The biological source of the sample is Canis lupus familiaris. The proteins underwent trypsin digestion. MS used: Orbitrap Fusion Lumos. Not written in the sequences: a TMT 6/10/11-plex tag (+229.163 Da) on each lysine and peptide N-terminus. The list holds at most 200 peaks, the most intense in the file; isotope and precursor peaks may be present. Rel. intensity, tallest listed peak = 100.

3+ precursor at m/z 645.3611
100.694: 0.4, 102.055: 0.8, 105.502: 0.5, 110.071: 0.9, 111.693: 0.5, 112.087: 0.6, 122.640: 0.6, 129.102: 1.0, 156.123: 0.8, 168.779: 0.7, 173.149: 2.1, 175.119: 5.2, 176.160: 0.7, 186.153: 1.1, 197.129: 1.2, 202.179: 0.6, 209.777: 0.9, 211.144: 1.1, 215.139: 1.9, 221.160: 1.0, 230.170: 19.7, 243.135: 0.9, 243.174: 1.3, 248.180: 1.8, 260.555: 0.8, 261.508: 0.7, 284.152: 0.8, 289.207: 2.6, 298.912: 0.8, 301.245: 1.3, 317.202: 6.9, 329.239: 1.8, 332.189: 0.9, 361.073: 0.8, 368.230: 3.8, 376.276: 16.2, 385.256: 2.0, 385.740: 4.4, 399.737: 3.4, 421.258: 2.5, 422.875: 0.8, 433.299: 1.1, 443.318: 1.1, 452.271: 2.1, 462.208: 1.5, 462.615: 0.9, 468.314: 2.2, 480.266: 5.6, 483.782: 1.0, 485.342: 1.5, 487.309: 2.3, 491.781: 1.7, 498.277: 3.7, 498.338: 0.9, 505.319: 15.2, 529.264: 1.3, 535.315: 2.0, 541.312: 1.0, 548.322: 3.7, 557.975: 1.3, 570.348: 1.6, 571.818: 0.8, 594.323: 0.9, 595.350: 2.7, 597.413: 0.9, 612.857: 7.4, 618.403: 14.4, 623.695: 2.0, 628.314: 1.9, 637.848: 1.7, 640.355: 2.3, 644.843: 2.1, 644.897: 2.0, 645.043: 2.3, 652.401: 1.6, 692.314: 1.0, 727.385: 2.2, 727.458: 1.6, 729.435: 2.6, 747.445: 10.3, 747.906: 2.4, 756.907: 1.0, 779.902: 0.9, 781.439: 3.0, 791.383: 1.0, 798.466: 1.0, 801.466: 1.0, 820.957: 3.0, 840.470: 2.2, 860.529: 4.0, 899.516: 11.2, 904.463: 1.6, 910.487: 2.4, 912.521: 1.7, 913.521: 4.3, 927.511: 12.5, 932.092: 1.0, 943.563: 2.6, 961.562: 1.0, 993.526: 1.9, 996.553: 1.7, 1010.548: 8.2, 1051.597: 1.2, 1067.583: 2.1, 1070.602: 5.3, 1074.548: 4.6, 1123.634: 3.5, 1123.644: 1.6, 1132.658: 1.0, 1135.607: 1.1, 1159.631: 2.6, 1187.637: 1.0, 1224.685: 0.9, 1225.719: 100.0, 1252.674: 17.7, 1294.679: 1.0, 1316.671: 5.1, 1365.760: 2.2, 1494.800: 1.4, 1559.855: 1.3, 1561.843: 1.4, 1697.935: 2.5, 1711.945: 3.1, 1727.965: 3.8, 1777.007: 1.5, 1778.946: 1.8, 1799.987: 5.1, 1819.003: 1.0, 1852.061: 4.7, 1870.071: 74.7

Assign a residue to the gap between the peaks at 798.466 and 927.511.
Taking the difference yields 129.045, in agreement with glutamate (E), residue mass 129.043.

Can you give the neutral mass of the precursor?
1933.061 Da, the result of (m/z minus 1.00728) times 3.

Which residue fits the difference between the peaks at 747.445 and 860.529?
A difference of 113.084 is observed; it matches leucine or isoleucine (L/I), residue mass 113.084.

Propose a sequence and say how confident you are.
VRPSEEM(+15.99)LELEK (confidence 99%)

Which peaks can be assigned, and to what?
Imm-E at 102.055; Imm-R-NH3 at 112.087; whole tag at 230.170; b2^2 at 243.174; a1 at 301.245; b1 at 329.239; y1 at 376.276; b5^2 at 399.737; b2-NH3 at 468.314; b2 at 485.342; y2-H2O at 487.309; y2 at 505.319; b7-NH3^2 at 529.264; b8^2 at 594.323; y3 at 618.403; b4-NH3 at 652.401; y4-H2O at 729.435; y4 at 747.445; b11^2 at 779.902; b5-NH3 at 781.439; b5 at 798.466; y5 at 860.529; a6 at 899.516; b6-NH3 at 910.487; b6 at 927.511; y6-CH4SO at 943.563; b7-CH4SO at 1010.548; b7 at 1074.548; b8-CH4SO at 1123.634; a8 at 1159.631; b8 at 1187.637; b9-CH4SO at 1252.674; b9 at 1316.671; b10-CH4SO at 1365.760; b11-CH4SO at 1494.800

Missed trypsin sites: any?
The peptide contains none.

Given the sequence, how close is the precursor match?
The calculated value is m/z 645.3605, and the resulting error is +1.0 ppm.

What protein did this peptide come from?
PALM2 and AKAP2 fusion (PALM2AKAP2, A0A8I3NMJ8), residues 896 to 907; it is shared, with other genes numbering 7.